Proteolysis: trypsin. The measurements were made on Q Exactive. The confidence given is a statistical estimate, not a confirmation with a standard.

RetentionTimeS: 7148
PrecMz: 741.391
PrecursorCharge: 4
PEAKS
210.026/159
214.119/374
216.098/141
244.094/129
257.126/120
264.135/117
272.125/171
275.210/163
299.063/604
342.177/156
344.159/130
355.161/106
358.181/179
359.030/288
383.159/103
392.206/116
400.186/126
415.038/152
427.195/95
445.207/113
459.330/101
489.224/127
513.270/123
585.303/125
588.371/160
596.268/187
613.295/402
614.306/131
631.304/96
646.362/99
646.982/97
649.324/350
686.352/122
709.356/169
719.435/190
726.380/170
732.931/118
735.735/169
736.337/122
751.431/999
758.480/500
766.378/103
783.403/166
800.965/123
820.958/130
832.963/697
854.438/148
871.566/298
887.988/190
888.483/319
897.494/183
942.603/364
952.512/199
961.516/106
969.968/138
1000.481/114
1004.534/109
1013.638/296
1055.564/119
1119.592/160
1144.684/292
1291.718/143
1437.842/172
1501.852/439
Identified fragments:
  275.210 y2
  459.330 y4
  588.371 y5
  758.480 y7
  871.566 y8
  942.603 y9
  1013.638 y10
  1144.684 y11
  1291.718 y12
  646.362 y12²⁺
  1501.852 y14
  751.431 y14²⁺
  832.963 y15²⁺
  1004.534 y18²⁺
  214.119 b2
  342.177 b3
  613.295 b6
  726.380 b7
  783.403 b8
  854.438 b9
  719.435 y14-CH4SO²⁺
  800.965 y15-CH4SO²⁺
  887.988 y16-H2O²⁺
  888.483 y16-NH3²⁺
  952.512 y17-NH3²⁺
  596.268 b6-NH3
  709.356 b7-NH3
  766.378 b8-NH3
  585.303 a6
  216.098 internal SQ
  244.094 internal QD
  257.126 internal QQ
  272.125 internal DGV
  344.159 internal SQQ
  358.181 internal PLM(ox)
  400.186 internal VQDG
  445.207 internal TSQQ
  489.224 internal PLM(ox)M
Peptide call: NVQDGVIGATSQQYPLM(ox)MAALGIEAIKK (0.90); else NVQDGVIGATSQQYPLMM(ox)AALGIEAIKK (0.05)
Modified residues: oxidation on M17
Formula: C129H216N34O41S2
Calculated mass: 2961.5304 Da
Share of listed intensity explained: 68%
Bond coverage: 18 of 27
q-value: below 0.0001
Precursor neutral mass: 2961.535 Da